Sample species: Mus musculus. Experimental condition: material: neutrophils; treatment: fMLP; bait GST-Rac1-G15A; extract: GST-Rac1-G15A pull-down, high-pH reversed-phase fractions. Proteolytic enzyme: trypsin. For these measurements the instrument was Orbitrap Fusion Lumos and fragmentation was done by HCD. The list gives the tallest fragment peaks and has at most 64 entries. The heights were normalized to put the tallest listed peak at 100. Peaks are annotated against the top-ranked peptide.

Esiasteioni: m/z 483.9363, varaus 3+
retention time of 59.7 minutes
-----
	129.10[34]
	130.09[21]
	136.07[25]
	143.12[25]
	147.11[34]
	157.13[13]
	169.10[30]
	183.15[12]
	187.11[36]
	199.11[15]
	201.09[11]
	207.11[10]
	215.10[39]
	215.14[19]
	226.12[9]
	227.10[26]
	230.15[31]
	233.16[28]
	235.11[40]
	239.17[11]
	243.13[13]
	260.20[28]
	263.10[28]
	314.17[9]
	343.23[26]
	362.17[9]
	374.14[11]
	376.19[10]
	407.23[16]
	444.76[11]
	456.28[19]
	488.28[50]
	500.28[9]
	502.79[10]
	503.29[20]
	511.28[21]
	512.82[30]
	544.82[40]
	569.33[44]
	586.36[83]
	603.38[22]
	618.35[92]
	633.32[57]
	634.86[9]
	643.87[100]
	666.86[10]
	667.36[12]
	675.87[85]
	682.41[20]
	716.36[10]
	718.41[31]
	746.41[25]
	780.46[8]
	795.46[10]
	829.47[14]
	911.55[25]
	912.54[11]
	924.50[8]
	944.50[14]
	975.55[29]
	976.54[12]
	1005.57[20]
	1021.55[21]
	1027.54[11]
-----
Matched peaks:
y1 +K 147.11
y2 +L 260.20
y3 +M(+15.99) 407.23
y5 +PE 633.32
y6 +L 746.41
y7 2+ +K(+14.02) 444.76
y8 +S 975.55
y8 2+ 488.28
y9 2+ +L 544.82
y10 2+ +F 618.35
y11 2+ +D 675.87
b2 +VD 215.10
b3 +F 362.17
y1-H2O 129.10
y1-NH3 130.09
y3-CH4SO 343.23
y5-CH4SO 569.33
y6-CH4SO 682.41
y8-CH4SO 911.55
y8-CH4SO 2+ 456.28
y9-CH4SO 2+ 512.82
y10-CH4SO 2+ 586.36
y11-CH4SO 2+ 643.87
y11-H2O 2+ 666.86
a2 187.11
int. PEM(+15.99) 374.14
int. DFL 376.19
y11-H2O 2+ M+1 667.36
Ranking:
1. VDFLSK(+14.02)LPEM(+15.99)LK, probability 90%
Modifications: methylation on K6 and oxidation on M10
Calculated monoisotopic mass: 1448.7949 Da
Explained intensity: 62%
Bonds covered: 10 of 11
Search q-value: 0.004
Source protein: Glutathione S-transferase class-mu 26 kDa isozyme (P08515)
Protein positions: 120-131
Taxon: Schistosoma japonicum
Measured neutral mass: 1448.787 Da
Stretches of unproven order: P8-E9